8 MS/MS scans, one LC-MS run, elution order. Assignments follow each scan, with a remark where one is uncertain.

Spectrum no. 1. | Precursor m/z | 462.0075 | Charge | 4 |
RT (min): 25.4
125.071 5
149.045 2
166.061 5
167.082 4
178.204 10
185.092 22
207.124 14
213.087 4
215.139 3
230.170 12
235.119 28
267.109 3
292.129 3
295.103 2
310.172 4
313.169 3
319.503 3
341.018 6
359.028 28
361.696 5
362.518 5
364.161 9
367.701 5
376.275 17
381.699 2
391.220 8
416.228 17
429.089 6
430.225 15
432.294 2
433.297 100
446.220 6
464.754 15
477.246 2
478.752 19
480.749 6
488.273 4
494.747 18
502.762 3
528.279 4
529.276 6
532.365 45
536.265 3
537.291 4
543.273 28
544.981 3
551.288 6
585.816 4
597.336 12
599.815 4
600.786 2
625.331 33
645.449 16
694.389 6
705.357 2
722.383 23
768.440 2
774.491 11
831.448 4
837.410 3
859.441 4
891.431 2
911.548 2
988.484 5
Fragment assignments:
y1+ +K[TMT6plex]: 376.275
y2+ +G: 433.297
y3+ +V: 532.365
y4+ +L: 645.449
y5+ +E: 774.491
y6+ +H: 911.548
y11++: 768.440
y12+++ +P: 544.981
b2+ +DP: 213.087
b7+: 837.410
b9++ +PH: 536.265
b10++ +E: 600.786
b3-H2O+: 292.129
a2+: 185.092
PHE internal: 364.161
PHR internal: 391.220
PHEL internal: 477.246
PPHR internal: 488.273
HRPH internal: 528.279
PHRPH internal: 625.331
PPHRPH internal: 722.383
tag ion: 230.170
Likeliest peptide: DPPHRPHPHELVGK[TMT6plex]
Confidence: very strong
Mods: a TMT 6/10/11-plex tag on K14; Matched intensity: 50%; Source protein: Transcription factor p65 (Rela, Q04207); Protein's organism: Mus musculus; Precursor neutral mass: 1844.001 Da

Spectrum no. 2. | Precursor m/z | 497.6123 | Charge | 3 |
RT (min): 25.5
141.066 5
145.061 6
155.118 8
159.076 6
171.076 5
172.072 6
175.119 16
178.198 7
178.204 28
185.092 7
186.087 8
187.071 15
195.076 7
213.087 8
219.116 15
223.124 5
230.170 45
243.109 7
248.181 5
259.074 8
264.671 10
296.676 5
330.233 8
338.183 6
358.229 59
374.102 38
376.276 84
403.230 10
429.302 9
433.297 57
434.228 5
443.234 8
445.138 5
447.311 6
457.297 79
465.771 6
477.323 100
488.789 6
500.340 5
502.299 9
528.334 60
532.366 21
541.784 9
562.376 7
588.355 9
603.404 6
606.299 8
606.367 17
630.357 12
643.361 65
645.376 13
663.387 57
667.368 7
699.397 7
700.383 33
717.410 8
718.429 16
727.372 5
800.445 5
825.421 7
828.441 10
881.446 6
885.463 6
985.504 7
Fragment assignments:
y1+ +K[TMT6plex]: 376.276
y2+ +T: 477.323
y3+ +E: 606.367
y4+ +G: 663.387
b1+ +[TMT6plex]-Q: 358.229
b2+ +V: 457.297
b3+ +A: 528.334
b4+ +N[Deamidated]: 643.361
b5+ +G: 700.383
b6+ +Q: 828.441
b7+ +G: 885.463
y3-H2O+: 588.355
y4-H2O+: 645.376
a1+: 330.233
a2+: 429.302
a3+: 500.340
a6+: 800.445
AN[Deamidated]-CO internal: 159.076
GQ internal: 186.087
AN[Deamidated] internal: 187.071
GQG internal: 243.109
tag ion: 230.170
Likeliest peptide: [TMT6plex]-QVAN[Deamidated]GQGETK[TMT6plex]
Confidence: very strong
Mods: a TMT 6/10/11-plex tag on the N-terminus, deamidation on N4 and a TMT 6/10/11-plex tag on K10; Matched intensity: 62%; Source protein: C-Jun-amino-terminal kinase-interacting protein 4 (Spag9, Q58A65); Protein's organism: Mus musculus; Precursor neutral mass: 1489.815 Da

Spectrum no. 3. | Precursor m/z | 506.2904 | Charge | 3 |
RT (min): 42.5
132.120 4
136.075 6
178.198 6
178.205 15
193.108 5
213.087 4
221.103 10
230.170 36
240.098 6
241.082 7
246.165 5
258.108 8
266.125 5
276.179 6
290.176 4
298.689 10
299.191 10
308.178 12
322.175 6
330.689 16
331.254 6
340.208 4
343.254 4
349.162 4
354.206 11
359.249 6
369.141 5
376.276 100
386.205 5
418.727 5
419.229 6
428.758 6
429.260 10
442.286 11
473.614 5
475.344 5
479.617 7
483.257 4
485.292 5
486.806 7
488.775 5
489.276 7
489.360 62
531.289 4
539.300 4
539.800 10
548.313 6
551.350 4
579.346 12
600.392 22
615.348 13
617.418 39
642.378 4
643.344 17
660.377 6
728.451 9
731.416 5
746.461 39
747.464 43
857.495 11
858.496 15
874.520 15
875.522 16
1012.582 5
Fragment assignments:
y1+ +K[TMT6plex]: 376.276
y2+ +L: 489.360
y3+ +Q: 617.418
y4+ +E: 746.461
y5+ +Q: 874.520
b1+ +[TMT6plex]-L: 343.254
b3+ +M[Dioxidation]H: 643.344
b3++: 322.175
b4++ +Q: 386.205
y1-NH3+: 359.249
y3-NH3+: 600.392
y4-H2O+: 728.451
y5-NH3+: 857.495
y5-H2O++: 428.758
a3+: 615.348
QE-H2O internal: 240.098
QE internal: 258.108
HQ internal: 266.125
tag ion: 230.170
y5+ isotope: 875.522
Likeliest peptide: [TMT6plex]-LM[Dioxidation]HQEQLK[TMT6plex]
Confidence: strong
Mods: a TMT 6/10/11-plex tag on the N-terminus, dioxidation on M2 and a TMT 6/10/11-plex tag on K8; Matched intensity: 55%; Source protein: 3-hydroxyanthranilate 3,4-dioxygenase (Haao, Q78JT3); Protein's organism: Mus musculus; Precursor neutral mass: 1515.849 Da

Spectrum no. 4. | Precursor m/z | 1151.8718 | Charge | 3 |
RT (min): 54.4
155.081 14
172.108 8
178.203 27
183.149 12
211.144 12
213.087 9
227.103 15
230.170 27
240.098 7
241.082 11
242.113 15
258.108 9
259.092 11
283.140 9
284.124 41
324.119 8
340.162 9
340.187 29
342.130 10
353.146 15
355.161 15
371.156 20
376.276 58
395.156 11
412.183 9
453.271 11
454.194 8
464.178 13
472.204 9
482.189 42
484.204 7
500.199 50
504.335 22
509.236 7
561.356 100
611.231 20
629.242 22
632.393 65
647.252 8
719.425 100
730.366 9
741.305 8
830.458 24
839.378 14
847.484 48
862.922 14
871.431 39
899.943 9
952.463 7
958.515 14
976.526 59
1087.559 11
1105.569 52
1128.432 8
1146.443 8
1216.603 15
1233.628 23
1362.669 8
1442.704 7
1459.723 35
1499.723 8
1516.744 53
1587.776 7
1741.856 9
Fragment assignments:
y1+ +K[TMT6plex]: 376.276
y2+ +Q: 504.335
y3+ +G: 561.356
y4+ +A: 632.393
y5+ +S: 719.425
y6+ +Q: 847.484
y7+ +E: 976.526
y8+ +E: 1105.569
y9+ +Q: 1233.628
y10+ +E: 1362.669
y11+ +P: 1459.723
y11++: 730.366
y12+ +G: 1516.744
y13+ +A: 1587.776
y15+ +PG: 1741.856
y15++: 871.431
y16++ +G: 899.943
b2+ +EE: 259.092
b6+: 647.252
b11+: 1146.443
y6-NH3+: 830.458
y7-H2O+: 958.515
y8-H2O+: 1087.559
y9-NH3+: 1216.603
y11-NH3+: 1442.704
y12-NH3+: 1499.723
y15-NH3++: 862.922
b2-H2O+: 241.082
b3-H2O+: 342.130
b5-H2O+: 500.199
b6-H2O+: 629.242
b11-H2O+: 1128.432
GP internal: 155.081
PL-CO internal: 183.149
PL internal: 211.144
EP internal: 227.103
EQ-H2O internal: 240.098
EQ internal: 258.108
GPGA internal: 283.140
PAD internal: 284.124
EPL internal: 340.187
PEQ internal: 355.161
PADS internal: 371.156
GPEQ internal: 412.183
PLEL internal: 453.271
PEQE internal: 484.204
PGAGPE internal: 509.236
PEQEEQ internal: 741.305
tag ion: 230.170
Likeliest peptide: EETGTEPADSEPLELGGPGAGPEQEEQSAGQK[TMT6plex]
Confidence: very strong
Mods: a TMT 6/10/11-plex tag on K32; Matched intensity: 84%; Source protein: Hypoxia up-regulated protein 1 (Hyou1, Q9JKR6); Protein's organism: Mus musculus; Precursor neutral mass: 3452.594 Da

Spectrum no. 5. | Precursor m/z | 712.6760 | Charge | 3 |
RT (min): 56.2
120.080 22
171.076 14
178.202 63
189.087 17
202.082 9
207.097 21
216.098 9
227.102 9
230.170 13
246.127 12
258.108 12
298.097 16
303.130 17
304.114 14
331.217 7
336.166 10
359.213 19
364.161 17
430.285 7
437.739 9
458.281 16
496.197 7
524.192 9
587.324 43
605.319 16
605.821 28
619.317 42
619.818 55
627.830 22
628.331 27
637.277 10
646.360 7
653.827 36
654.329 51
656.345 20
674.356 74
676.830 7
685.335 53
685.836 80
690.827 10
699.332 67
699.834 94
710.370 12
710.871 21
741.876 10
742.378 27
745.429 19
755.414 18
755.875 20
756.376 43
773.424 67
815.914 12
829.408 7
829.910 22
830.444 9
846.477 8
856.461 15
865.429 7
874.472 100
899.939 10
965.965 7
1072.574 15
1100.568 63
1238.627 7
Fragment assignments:
y2+ +TS: 207.097
b1+ +[TMT6plex]-E: 359.213
b2+ +V: 458.281
b3+ +E: 587.324
b4+ +S: 674.356
b5+ +V: 773.424
b6+ +T: 874.472
b8+ +PE: 1100.568
b9++ +H: 619.317
b10++ +C[Carbamidomethyl]: 699.332
b11++ +I: 755.875
b12++ +F: 829.408
y2-H2O+: 189.087
y3-H2O+: 303.130
y3-NH3+: 304.114
b4-H2O+: 656.345
b5-H2O+: 755.414
b6-H2O+: 856.461
a1+: 331.217
a2+: 430.285
a4+: 646.360
a5+: 745.429
a6+: 846.477
a8+: 1072.574
SN internal: 202.082
NT internal: 216.098
PE internal: 227.102
HC[Carbamidomethyl] internal: 298.097
PEH internal: 364.161
PEHC[Carbamidomethyl] internal: 524.192
PEHC[Carbamidomethyl]I internal: 637.277
immonium F: 120.080
tag ion: 230.170
b9++ isotope: 619.818
b10++ isotope: 699.834
Likeliest peptide: [TMT6plex]-EVESVTPEHC[Carbamidomethyl]IFASNTS
Confidence: very strong
Mods: a TMT 6/10/11-plex tag on the N-terminus and carbamidomethylation on C10; Matched intensity: 60%; Source protein: Trifunctional enzyme subunit alpha, mitochondrial (Hadha, Q8BMS1); Protein's organism: Mus musculus; Precursor neutral mass: 2135.006 Da

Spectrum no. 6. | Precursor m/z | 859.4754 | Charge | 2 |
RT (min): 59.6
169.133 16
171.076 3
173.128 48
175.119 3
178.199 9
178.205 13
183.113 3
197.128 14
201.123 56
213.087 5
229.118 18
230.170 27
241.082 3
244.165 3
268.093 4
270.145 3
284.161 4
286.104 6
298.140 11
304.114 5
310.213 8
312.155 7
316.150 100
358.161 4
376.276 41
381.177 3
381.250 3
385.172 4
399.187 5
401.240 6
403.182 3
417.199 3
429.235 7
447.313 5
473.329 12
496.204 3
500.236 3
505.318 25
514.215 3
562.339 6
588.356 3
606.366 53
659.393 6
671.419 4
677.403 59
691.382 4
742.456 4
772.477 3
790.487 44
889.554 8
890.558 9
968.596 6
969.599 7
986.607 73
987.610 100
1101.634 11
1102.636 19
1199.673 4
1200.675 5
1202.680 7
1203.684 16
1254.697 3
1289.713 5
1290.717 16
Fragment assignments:
y1+ +K[TMT6plex]: 376.276
y2+ +E: 505.318
y3+ +T: 606.366
y4+ +A: 677.403
y5+ +L: 790.487
y6+ +V: 889.554
y7+ +P: 986.607
y8+ +D: 1101.634
y9+ +T: 1202.680
y10+ +S: 1289.713
b2+ +SL: 201.123
b3+ +D: 316.150
b4+ +L: 429.235
y3-H2O+: 588.356
y4-H2O+: 659.393
y5-H2O+: 772.477
y7-H2O+: 968.596
b2-H2O+: 183.113
b3-H2O+: 298.140
a2+: 173.128
a4+: 401.240
PV-CO internal: 169.133
PV internal: 197.128
DP internal: 213.087
LD internal: 229.118
STD-H2O internal: 286.104
STD internal: 304.114
PVL internal: 310.213
DPV internal: 312.155
PVLA internal: 381.250
DLST internal: 417.199
tag ion: 230.170
y6+ isotope: 890.558
y7-H2O+ isotope: 969.599
Likeliest peptide: SLDLSTDPVLATEK[TMT6plex]
Confidence: very strong
Mods: a TMT 6/10/11-plex tag on K14; Matched intensity: 72%; Source protein: Angiotensinogen (Agt, P11859); Protein's organism: Mus musculus; Precursor neutral mass: 1716.936 Da

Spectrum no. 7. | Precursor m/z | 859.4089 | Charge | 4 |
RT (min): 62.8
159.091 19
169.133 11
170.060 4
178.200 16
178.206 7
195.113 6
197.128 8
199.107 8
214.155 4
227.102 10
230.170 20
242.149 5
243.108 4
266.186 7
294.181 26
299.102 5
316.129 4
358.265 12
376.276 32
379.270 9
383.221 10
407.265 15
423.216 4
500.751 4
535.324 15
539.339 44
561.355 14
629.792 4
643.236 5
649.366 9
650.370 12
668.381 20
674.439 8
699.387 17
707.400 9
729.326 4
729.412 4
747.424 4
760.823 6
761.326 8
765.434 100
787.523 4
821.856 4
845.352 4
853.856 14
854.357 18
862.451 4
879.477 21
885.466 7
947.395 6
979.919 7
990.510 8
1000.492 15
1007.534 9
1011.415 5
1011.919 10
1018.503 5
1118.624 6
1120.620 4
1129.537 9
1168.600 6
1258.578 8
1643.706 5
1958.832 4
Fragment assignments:
y1+ +K[TMT6plex]: 376.276
y2+ +Y: 539.339
y3+ +E: 668.381
y4+ +P: 765.434
y4++: 383.221
y5+ +N: 879.477
y6+ +Q: 1007.534
y7+ +I: 1120.620
y10++ +PPV: 707.400
b1+ +[TMT6plex]-K: 358.265
b4+ +PED: 699.387
b5+ +W: 885.466
b6+ +D: 1000.492
b6++: 500.751
b7+ +E: 1129.537
b8+ +E: 1258.578
b8++: 629.792
b10++ +M[Oxidation]D: 760.823
b12++ +GE: 853.856
b14++ +WE: 1011.415
y3-H2O+: 650.370
y4-H2O+: 747.424
y5-NH3+: 862.451
y6-NH3+: 990.510
PV-CO internal: 169.133
PP internal: 195.113
PV internal: 197.128
PE-CO internal: 199.107
IQ-CO internal: 214.155
PE internal: 227.102
IQ internal: 242.149
QN internal: 243.108
PPV internal: 294.181
EW internal: 316.129
PPVI internal: 407.265
PPVIQ internal: 535.324
PEDWD internal: 643.236
PPVIQN internal: 649.366
immonium W: 159.091
tag ion: 230.170
b10++ isotope: 761.326
b12++ isotope: 854.357
b14++ isotope: 1011.919
Likeliest peptide: [TMT6plex]-KPEDWDEEM[Oxidation]DGEWEPPVIQNPEYK[TMT6plex]
Confidence: moderate
Next best: K[TMT6plex]PEDWDEEM[Oxidation]DGEWEPPVIQNPEYK[TMT6plex] (very weak)
Same sequence; the site is what is uncertain.
Source protein: Calreticulin (Calr, P14211); Protein's organism: Mus musculus; Precursor neutral mass: 3433.606 Da

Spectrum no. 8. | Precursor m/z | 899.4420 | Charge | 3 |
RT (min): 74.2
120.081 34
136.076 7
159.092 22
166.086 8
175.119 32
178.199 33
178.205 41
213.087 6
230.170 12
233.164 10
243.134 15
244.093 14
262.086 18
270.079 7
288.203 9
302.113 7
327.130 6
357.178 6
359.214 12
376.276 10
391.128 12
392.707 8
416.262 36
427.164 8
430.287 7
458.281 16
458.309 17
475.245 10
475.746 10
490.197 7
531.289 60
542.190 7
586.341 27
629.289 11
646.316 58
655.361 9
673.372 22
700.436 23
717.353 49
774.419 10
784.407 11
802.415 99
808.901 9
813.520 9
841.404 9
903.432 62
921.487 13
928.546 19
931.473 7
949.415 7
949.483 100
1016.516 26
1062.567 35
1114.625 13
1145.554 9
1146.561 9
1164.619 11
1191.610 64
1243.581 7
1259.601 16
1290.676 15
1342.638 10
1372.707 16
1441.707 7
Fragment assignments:
y1+ +R: 175.119
y2+ +I: 288.203
y3+ +Q: 416.262
y4+ +D: 531.289
y5+ +N[Deamidated]: 646.316
y6+ +A: 717.353
y7+ +W: 903.432
y8+ +I: 1016.516
y9+ +E: 1145.554
y10+ +N: 1259.601
b1+ +[TMT6plex]-E: 359.214
b2+ +V: 458.281
b3+ +Q: 586.341
b4+ +S: 673.372
b5+ +E: 802.415
b6+ +F: 949.483
b7+ +I: 1062.567
b8+ +E: 1191.610
b9+ +V: 1290.676
y5-NH3+: 629.289
y11-CH4SO+: 1342.638
y12-CH4SO+: 1441.707
b4-H2O+: 655.361
b5-H2O+: 784.407
b6-H2O+: 931.473
a2+: 430.287
a5+: 774.419
a6+: 921.487
IE internal: 243.134
NE internal: 244.093
M[Oxidation]N internal: 262.086
NEI internal: 357.178
M[Oxidation]NE internal: 391.128
EVM[Oxidation]N internal: 490.197
immonium F: 120.081
immonium W: 159.092
tag ion: 230.170
y9+ isotope: 1146.561
Likeliest peptide: [TMT6plex]-EVQSEFIEVM[Oxidation]NEIWAN[Deamidated]DQIR
Confidence: very strong
Mods: a TMT 6/10/11-plex tag on the N-terminus, oxidation on M10 and deamidation on N16; Matched intensity: 76%; Source protein: Trifunctional enzyme subunit alpha, mitochondrial (Hadha, Q8BMS1); Protein's organism: Mus musculus; Precursor neutral mass: 2695.304 Da

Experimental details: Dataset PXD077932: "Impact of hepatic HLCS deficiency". The biological source of the sample is Mus musculus. The proteins underwent trypsin digestion. Fragment spectra were generated by HCD and measured on Orbitrap Fusion Lumos.